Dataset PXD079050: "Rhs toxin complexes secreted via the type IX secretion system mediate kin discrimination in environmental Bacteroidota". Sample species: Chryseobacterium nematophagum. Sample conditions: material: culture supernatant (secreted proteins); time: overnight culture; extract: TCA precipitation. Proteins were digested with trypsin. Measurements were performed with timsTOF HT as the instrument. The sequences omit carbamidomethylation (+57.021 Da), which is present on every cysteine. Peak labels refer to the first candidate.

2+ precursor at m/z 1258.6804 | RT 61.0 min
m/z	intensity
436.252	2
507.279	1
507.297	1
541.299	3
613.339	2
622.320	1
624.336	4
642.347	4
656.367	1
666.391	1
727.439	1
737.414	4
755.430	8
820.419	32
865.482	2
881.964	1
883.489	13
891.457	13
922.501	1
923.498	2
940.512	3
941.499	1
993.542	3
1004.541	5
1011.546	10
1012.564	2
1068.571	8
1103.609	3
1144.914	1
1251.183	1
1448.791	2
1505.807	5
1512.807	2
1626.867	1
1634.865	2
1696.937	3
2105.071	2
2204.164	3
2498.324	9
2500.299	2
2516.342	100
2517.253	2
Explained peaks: 436.252 (y4), 507.297 (y5), 541.299 (b6), 622.320 (y6), 624.336 (b7-H2O), 642.347 (b7), 727.439 (a8), 737.414 (b8-H2O), 755.430 (b8), 820.419 (y8), 865.482 (b9-H2O), 883.489 (b9), 891.457 (y9), 922.501 (b10-H2O), 940.512 (b10), 993.542 (b11-H2O), 1004.541 (y10), 1011.546 (b11), 1068.571 (b12), 1103.609 (y11), 1448.791 (y14), 1505.807 (y15), 1512.807 (b16), 1696.937 (b18), 2204.164 (y22), 2516.342 (precursor)
Sequences that fit:
* AAGLVETLQGAGPFTVLAPTDAAFAK: firm
Monoisotopic mass: 2515.3322 Da
Explained intensity: 89%
Bond coverage: 15 of 25
Precursor neutral mass: 2515.346 Da